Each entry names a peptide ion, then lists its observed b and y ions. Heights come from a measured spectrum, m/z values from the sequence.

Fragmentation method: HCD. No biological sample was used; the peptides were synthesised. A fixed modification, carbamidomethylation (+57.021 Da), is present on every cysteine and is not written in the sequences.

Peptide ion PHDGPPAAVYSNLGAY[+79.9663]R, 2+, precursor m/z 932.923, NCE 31
> 175.119 29 y1
> 235.119 100 b2
> 350.146 35 b3
> 407.167 25 b4
> 546.207 25 y4
> 672.310 14 b7
> 729.842 51 y13²⁺
> 743.347 26 b8
> 842.416 13 b9
> 860.366 37 y7
> 884.396 97 y16²⁺
> 1023.430 52 y8
> 1122.498 24 y9
> 1193.535 39 y10
> 1361.625 56 y12
> 1458.678 31 y13
> 1515.699 57 y14
> 1630.726 50 y15

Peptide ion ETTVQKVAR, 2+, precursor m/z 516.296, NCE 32
> 175.119 20 y1
> 231.098 7 b2
> 246.156 21 y2
> 301.193 4 y5²⁺
> 332.145 10 b3
> 345.224 28 y3
> 350.727 10 y6²⁺
> 401.251 27 y7²⁺
> 431.214 3 b4
> 451.775 24 y8²⁺
> 473.319 52 y4
> 601.378 100 y5
> 700.446 43 y6
> 801.494 49 y7
> 857.473 2 b8
> 902.542 3 y8

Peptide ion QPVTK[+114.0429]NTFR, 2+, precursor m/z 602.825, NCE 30
> 175.119 18 y1
> 322.187 12 y2
> 325.187 3 b3
> 390.212 4 y5²⁺
> 423.235 17 y3
> 426.235 2 b4
> 440.735 48 y6²⁺
> 490.270 10 y7²⁺
> 537.278 100 y4
> 538.796 14 y8²⁺
> 779.416 33 y5
> 880.464 47 y6
> 979.532 36 y7
> 1076.585 3 y8

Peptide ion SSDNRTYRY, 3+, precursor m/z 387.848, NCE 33
> 175.071 9 b2
> 182.081 17 y1
> 338.182 9 y2
> 436.722 100 y6²⁺
> 494.236 43 y7²⁺
> 501.246 10 y3
> 537.752 74 y8²⁺
> 602.293 17 y4

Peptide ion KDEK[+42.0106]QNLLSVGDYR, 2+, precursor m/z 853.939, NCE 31
> 175.119 10 y1
> 244.129 8 b2
> 338.182 100 y2
> 373.172 3 b3
> 453.209 1 y3
> 510.231 20 y4
> 543.277 6 b4
> 609.299 9 y5
> 671.336 8 b5
> 696.331 35 y6
> 785.379 5 b6
> 809.415 27 y7
> 898.463 6 b7
> 922.499 15 y8
> 1011.547 8 b8
> 1036.542 30 y9
> 1098.579 2 b9
> 1164.601 18 y10
> 1197.647 2 b10
> 1334.706 9 y11
> 1369.696 10 b12
> 1463.749 7 y12
> 1578.776 11 y13